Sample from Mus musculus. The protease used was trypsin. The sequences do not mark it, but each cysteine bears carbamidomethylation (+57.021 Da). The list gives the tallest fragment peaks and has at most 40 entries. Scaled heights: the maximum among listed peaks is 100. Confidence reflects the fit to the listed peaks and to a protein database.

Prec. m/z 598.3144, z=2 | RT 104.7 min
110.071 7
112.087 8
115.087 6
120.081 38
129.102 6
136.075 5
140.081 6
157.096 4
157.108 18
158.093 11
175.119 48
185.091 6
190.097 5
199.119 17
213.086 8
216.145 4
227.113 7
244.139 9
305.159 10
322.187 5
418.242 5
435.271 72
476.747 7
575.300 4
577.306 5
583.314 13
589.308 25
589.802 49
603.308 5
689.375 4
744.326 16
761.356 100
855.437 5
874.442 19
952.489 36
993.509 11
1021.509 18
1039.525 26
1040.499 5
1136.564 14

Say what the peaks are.
175.119 y1; 322.187 y2; 435.271 y3; 855.437 y7; 952.489 y8; 476.747 y8^2; 1039.525 y9; 244.139 b2; 761.356 b7; 874.442 b8; 1021.509 b9; 157.108 y1-18; 158.093 y1-17; 305.159 y2-17; 418.242 y3-17; 227.113 b2-17; 744.326 b7-17; 216.145 a2; 993.509 a9; 589.308 precursor-18^2; 589.802 precursor-17^2; 157.096 internal SP-28; 185.091 internal SP; 112.087 imm. R-17; 120.081 imm. F

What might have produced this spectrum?
RSPSFADLFR (prob. 99%)

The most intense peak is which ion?
You are looking at b7 at m/z 761.356, which corresponds to the first 7 residues (RSPSFAD), charge 1+.

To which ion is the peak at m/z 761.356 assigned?
m/z 761.356 corresponds to b7, i.e. the first 7 residues (RSPSFAD), charge 1+.

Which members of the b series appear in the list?
b2, b7, b8 and b9.

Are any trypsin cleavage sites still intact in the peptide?
It contains 1, located after R1.